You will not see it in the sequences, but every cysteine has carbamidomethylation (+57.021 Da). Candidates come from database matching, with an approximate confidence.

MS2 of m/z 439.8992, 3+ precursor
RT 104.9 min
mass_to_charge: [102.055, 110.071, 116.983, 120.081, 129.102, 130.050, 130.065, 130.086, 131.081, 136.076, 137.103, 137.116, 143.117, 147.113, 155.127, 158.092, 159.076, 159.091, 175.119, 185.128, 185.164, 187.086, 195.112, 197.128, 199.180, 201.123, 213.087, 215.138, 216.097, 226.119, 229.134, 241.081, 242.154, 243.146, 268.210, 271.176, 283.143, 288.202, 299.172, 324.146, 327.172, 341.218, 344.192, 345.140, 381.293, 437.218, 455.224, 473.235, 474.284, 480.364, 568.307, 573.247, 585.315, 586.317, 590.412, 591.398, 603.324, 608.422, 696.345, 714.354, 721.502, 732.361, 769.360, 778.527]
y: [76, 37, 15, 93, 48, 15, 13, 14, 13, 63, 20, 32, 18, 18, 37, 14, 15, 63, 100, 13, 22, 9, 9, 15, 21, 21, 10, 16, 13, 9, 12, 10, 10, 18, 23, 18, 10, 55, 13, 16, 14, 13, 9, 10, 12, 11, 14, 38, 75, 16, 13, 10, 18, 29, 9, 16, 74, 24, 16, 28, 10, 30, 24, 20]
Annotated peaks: 102.055 immonium E | 158.092 y1-NH3 | 159.091 immonium W | 175.119 y1 | 226.119 b2-NH3 | 229.134 y3-NH3²⁺ | 243.146 b2 | 271.176 y2-NH3 | 288.202 y2 | 344.192 b3 | 345.140 internal NTE | 455.224 b4-H2O | 473.235 b4 | 474.284 y3 | 568.307 b5-H2O | 585.315 y4-H2O | 586.317 b5 | 603.324 y4 | 714.354 y5-H2O | 732.361 y5
Ranking:
  KNTELEEWLR, secure, 99%
Modifications: none | Monoisotopic mass: 1316.6725 Da | Mass error: +2.5 ppm | Share of listed intensity explained: 44% | Order not shown by the fragments: K1-N2

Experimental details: Species: Homo sapiens. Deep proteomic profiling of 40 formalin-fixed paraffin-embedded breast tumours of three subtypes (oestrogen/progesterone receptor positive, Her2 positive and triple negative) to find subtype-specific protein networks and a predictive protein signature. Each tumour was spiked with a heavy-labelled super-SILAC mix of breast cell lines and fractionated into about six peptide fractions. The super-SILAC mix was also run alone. Conditions of this sample: material: breast tumour tissue (FFPE) spiked with super-SILAC mix. Digested with trypsin. The fragments were produced by HCD.